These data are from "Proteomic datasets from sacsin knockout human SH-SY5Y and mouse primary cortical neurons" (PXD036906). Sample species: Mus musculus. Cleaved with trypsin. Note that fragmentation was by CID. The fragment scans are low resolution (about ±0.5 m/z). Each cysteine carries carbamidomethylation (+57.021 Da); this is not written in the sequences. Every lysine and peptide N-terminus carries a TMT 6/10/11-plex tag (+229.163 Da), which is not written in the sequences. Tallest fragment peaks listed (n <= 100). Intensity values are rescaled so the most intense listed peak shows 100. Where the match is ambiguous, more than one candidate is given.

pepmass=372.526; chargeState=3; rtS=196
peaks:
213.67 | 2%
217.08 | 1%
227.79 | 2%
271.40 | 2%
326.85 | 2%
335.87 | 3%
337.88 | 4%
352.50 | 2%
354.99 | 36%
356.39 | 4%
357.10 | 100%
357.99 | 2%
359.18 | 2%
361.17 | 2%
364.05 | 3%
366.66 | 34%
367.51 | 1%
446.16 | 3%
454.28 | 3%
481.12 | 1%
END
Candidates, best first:
1) SHSESPSR: almost certain
Calculated monoisotopic mass: 1114.5570 Da | Explained intensity: 22% | Taxon: Mus musculus
Fragment matches:
mz,ion
359.18,y3
446.16,y4
454.28,b2
335.87,b4^2+
366.66,precursor-H2O^3+